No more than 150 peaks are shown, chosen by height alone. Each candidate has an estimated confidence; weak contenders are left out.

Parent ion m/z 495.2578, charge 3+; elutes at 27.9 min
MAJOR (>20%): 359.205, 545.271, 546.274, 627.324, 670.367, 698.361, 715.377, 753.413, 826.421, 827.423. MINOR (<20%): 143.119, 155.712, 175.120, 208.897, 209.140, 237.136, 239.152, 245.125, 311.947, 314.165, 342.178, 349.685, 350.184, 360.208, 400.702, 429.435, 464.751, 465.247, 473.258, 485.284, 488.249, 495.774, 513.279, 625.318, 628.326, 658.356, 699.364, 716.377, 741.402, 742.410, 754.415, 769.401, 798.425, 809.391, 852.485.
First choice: (cam)-VRAENAAGIGEPSR
Certainty: 65%
Not ruled out: VRAE(cam)NAAGIGEPSR (confidence 5%); another sequence or form (confidence 30%)
The fragments leave the site open.
Identified fragments (best match): [(545.271, "y5"), (826.421, "b8"), (715.377, "y7"), (627.324, "b5"), (359.205, "y3"), (698.361, "b6"), (827.423, "b8 13C"), (546.274, "y5 13C"), (670.367, "a6"), (798.425, "a8"), (699.364, "b6 13C"), (342.178, "y3-NH3"), (628.326, "b5 13C"), (716.377, "y7 13C"), (513.279, "b4"), (349.685, "b6^2"), (741.402, "a7"), (314.165, "b5^2"), (360.208, "y3 13C"), (742.410, "a7 13C"), (488.249, "y4"), (769.401, "b7"), (175.120, "y1"), (809.391, "b8-NH3"), (350.184, "b6^2 13C"), (658.356, "y6"), (485.284, "a4"), (245.125, "y2-NH3")]

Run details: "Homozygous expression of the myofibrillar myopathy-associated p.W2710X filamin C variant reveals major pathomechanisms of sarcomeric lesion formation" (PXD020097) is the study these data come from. In terms of species, the sample is from Mus musculus. Experimental condition: material: soleus muscle fiber sarcoplasm, laser-microdissected; extract: tryptic digest. Proteins were cut into peptides with trypsin. These spectra were measured on Q Exactive.